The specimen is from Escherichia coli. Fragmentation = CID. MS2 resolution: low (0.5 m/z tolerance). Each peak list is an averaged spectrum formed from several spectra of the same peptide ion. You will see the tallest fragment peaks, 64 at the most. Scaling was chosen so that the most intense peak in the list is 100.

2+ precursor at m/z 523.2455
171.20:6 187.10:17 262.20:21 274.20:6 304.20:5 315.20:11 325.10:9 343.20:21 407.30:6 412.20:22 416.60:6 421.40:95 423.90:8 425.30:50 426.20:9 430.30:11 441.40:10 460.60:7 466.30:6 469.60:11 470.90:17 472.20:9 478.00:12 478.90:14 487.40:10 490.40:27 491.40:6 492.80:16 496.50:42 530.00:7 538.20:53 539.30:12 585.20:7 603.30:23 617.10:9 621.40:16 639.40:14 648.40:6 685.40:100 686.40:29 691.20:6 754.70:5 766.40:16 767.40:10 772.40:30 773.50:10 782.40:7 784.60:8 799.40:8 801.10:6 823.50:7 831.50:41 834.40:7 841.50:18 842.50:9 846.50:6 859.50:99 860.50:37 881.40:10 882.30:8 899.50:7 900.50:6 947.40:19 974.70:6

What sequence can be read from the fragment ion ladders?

The precursor has m/z 523.2455 and charge 2+, which gives a neutral mass of 1044.476 Da.

We read the y series from the C-terminus, starting from water plus a proton (19.018):
y2 262.20: +243.18 = perhaps D + K/Q, or E + N, or G + W, or R + S (order unknown)
y3 425.30: +163.10 = Y
y4 538.20: +112.90 = L/I
y5 685.40: +147.20 = F
y6 772.40: +87.00 = S
y7 859.50: +87.10 = S
Subtracting the last y ion from MH+: 185.98 = perhaps W, or A + D, or E + G, or S + V (order unknown)

b ladder as read from the N-terminus, with a proton (1.007) as the base:
b ion 187.10: +186.09 = perhaps W, or A + D, or E + G, or S + V (order unknown)
b ion 274.20: +87.10 = S
b ion 621.40: +347.20 = residues not identified by this step
b ion 899.50: +278.10 = perhaps D + Y, or F + M, or M + M(+15.99) (order unknown)
Final b -> MH+ less water: 127.97 = K/Q

Given the precursor mass, the b ion at 899.50 and the y ion at 262.20 break bonds that are 115.21 apart: D

Combined: [gap 186.09]SSFLYD(K/Q). These steps give only the mass of each gap. Leu and Ile weigh the same, so both are written L.

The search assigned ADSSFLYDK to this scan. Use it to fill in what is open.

186.09 Da is AD, whose residues add up to 186.064.
Its calculated mass is 1044.476 Da, and the precursor gives 1044.476.

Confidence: 0.99
Fragment annotation: y2 262.20; y3 425.30; y4 538.20; y5 685.40; y6 772.40; y7 859.50; y7++ 430.30; b2 187.10; b3 274.20; b6 621.40; b8 899.50; y3-H2O 407.30; y7-H2O 841.50; y7-H2O++ 421.40; b6-H2O 603.30; b7-H2O 766.40; b8-H2O 881.40; b4-H2O or y5++ 343.20; y3 iso1 426.20; y4 iso1 539.30; y5 iso1 686.40; y6 iso1 773.50; y7-H2O iso1 842.50; y7 iso1 860.50